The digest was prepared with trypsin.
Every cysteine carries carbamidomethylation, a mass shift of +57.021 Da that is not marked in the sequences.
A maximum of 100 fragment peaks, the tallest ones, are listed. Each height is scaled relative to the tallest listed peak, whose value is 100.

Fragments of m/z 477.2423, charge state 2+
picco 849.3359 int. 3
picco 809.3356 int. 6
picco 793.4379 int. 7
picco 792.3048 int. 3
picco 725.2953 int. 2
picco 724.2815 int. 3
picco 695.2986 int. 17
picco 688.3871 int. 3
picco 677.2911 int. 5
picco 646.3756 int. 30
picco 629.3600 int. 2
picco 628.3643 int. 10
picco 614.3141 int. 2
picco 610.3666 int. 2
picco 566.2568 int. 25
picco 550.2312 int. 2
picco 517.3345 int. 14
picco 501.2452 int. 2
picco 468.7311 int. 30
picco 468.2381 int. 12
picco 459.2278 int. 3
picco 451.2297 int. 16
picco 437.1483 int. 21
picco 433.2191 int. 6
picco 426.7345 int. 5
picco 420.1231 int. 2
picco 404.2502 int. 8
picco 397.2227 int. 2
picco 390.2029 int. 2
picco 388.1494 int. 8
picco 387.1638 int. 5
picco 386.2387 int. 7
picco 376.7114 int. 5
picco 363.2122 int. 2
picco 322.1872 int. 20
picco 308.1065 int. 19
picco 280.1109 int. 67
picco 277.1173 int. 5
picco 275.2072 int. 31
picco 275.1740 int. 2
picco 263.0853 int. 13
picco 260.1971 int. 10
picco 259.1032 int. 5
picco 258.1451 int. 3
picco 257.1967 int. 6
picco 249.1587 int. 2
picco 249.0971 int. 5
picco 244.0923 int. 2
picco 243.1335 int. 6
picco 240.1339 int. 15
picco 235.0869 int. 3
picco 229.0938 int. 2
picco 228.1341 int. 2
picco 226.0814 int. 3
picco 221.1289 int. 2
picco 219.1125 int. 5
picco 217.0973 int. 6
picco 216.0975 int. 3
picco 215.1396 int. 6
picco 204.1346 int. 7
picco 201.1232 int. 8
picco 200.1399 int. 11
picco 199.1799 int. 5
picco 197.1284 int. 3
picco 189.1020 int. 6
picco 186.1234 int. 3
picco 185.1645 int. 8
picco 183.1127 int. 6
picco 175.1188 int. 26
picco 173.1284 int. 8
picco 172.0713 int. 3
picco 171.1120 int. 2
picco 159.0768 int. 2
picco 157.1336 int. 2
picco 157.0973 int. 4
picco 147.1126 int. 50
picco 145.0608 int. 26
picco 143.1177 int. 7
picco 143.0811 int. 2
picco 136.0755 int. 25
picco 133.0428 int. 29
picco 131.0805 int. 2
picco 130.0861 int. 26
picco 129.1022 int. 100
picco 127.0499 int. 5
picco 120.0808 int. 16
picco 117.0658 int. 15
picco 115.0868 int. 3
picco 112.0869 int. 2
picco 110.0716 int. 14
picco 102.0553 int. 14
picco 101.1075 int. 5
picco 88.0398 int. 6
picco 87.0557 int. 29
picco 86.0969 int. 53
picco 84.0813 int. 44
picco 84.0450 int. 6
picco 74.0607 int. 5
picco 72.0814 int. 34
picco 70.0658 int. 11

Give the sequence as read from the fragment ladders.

Neutral mass 952.470 Da (precursor m/z 477.2423, 2+).

y series from the C-terminal end, starting value H2O + H+ (19.018):
y1 147.1126: +128.0948 = K
y2 275.2072: +128.0946 = K
y3 404.2502: +129.0430 = E
y4 517.3345: +113.0843 = L/I
y5 646.3756: +129.0411 = E
y6 793.4379: +147.0623 = F
Whole peptide (MH+) minus the last y ion: 160.04 = C(+57.02)

Here is the b series, read from the N-terminus and starting from a proton (1.007):
b2 308.1065: +307.0992 = tentatively C(+57.02) + F, order unknown
b3 437.1483: +129.0418 = E
b4 550.2312: +113.0829 = L/I
From the last b ion to the whole peptide (MH+ - H2O): 385.24 = an unassigned stretch

The matching sequence is CFEIEKK, which has a calculated mass of 952.469 Da. The ladders do not distinguish L from I.

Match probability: 99%
Fragment assignments: 84.05: imm(E-18) | 84.08: imm(K-17) | 86.10: imm(L/I) | 101.11: imm(K) | 102.06: imm(E) | 120.08: imm(F) | 129.10: y1-18 | 130.09: y1-17 | 133.04: a1 | 147.11: y1 | 257.20: y2-18 | 275.21: y2 | 280.11: a2 | 308.11: b2 | 386.24: y3-18 | 390.20: int. FEI | 397.22: y6(2+) | 404.25: y3 | 437.15: b3 | 468.24: p-18(2+) | 468.73: p-17(2+) | 517.33: y4 | 550.23: b4 | 628.36: y5-18 | 646.38: y5 | 793.44: y6
Likely also present: SGNEDEFR/2 at m/z 477.20, with 145.06: b2 | 175.12: y1 | 259.10: b3 | 322.19: y2 | 451.23: y3 | 566.26: y4 | 695.30: y5 | 809.34: y6